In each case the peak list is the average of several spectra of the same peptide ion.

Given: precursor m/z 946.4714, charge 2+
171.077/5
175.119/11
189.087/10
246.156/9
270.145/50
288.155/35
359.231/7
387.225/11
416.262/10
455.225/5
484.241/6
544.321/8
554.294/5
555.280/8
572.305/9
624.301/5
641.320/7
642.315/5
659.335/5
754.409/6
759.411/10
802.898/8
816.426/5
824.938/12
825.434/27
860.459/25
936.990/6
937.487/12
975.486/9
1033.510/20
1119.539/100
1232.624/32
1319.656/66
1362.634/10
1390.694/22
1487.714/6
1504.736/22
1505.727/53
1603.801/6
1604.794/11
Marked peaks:
175.119 y1 +R
246.156 y2 +A
416.262 y4 +GL
544.321 y5 +Q
759.411 y7 +SQ
975.486 y9 +DT
1119.539 y11 +SG
1232.624 y12 +I
1319.656 y13 +S
1390.694 y14 +A
1505.727 y15 +N(+0.98)
1604.794 y16 +V
802.898 y16^2
189.087 b2 +TS
288.155 b3 +V
387.225 b4 +V
1487.714 y15-H2O
171.077 b2-H2O
270.145 b3-H2O
484.241 b5-H2O
555.280 b6-H2O
642.315 b7-H2O
359.231 a4
Best hit: TSVVN(+0.98)ASISGDTSQQGLAR
Match confidence: 99%
Not ruled out: nothing close
Modifications: deamidation on N5; Chemical formula: C76H130N24O32; Monoisotopic mass: 1890.9283 Da; Protein's organism: Escherichia coli

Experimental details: Sample: Escherichia coli. Frag. method: HCD.